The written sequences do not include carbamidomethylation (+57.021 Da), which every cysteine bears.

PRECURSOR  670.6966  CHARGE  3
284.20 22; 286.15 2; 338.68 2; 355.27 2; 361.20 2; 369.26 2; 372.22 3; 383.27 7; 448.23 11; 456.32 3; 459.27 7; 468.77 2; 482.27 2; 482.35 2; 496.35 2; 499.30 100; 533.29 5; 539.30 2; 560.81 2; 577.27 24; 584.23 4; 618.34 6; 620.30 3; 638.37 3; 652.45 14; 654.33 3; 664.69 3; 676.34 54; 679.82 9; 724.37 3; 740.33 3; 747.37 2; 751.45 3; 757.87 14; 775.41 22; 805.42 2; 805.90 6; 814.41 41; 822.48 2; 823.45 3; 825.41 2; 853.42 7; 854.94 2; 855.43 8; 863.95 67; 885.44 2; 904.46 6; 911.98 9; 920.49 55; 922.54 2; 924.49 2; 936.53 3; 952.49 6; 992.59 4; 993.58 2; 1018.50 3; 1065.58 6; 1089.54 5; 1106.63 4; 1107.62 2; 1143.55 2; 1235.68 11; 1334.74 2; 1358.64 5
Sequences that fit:
* GIIVLRPGDANEVVESWR, probability 99%
Chemical formula: C89H144N26O27 | Monoisotopic mass: 2009.0694 Da | Error: -0.7 ppm | Explained intensity: 70% | Bonds covered: 13 of 17 | Protein match: Transketolase (tkt, Q1CVV7) | Organism: Myxococcus xanthus | Residues the ladder does not order: G1-I2, P7-D9, W17-R18
Ion assignments:
284.20 22 = b3; 286.15 2 = n/a; 338.68 2 = y5++; 355.27 2 = a4; 361.20 2 = y2; 369.26 2 = internal VLR; 372.22 3 = n/a; 383.27 7 = b4; 448.23 11 = y3; 456.32 3 = n/a; 459.27 7 = n/a; 468.77 2 = n/a; 482.27 2 = n/a; 482.35 2 = internal IVLR; 496.35 2 = b5; 499.30 100 = n/a; 533.29 5 = n/a; 539.30 2 = n/a; 560.81 2 = n/a; 577.27 24 = y4; 584.23 4 = internal PGDANE; 618.34 6 = b12++; 620.30 3 = n/a; 638.37 3 = n/a; 652.45 14 = b6; 654.33 3 = n/a; 664.69 3 = p-H2O+++; 676.34 54 = y5; 679.82 9 = y12++; 724.37 3 = n/a; 740.33 3 = n/a; 747.37 2 = n/a; 751.45 3 = n/a; 757.87 14 = y13++; 775.41 22 = y6; 805.42 2 = y14-H2O++; 805.90 6 = y14-NH3++; 814.41 41 = y14++; 822.48 2 = n/a; 823.45 3 = n/a; 825.41 2 = n/a; 853.42 7 = n/a; 854.94 2 = y15-H2O++; 855.43 8 = y15-NH3++; 863.95 67 = y15++; 885.44 2 = n/a; 904.46 6 = y7; 911.98 9 = y16-NH3++; 920.49 55 = y16++; 922.54 2 = n/a; 924.49 2 = n/a; 936.53 3 = n/a; 952.49 6 = n/a; 992.59 4 = b10; 993.58 2 = n/a; 1018.50 3 = y8; 1065.58 6 = n/a; 1089.54 5 = y9; 1106.63 4 = b11; 1107.62 2 = n/a; 1143.55 2 = n/a; 1235.68 11 = b12; 1334.74 2 = b13; 1358.64 5 = y12

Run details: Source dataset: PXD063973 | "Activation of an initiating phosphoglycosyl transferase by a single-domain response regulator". Sample: Myxococcus xanthus DK 1622. Conditions of this sample: strain: DK1622 background; material: cells. Protease used: trypsin. The fragmentation method was HCD, and the measurements were made on Orbitrap Exploris 480.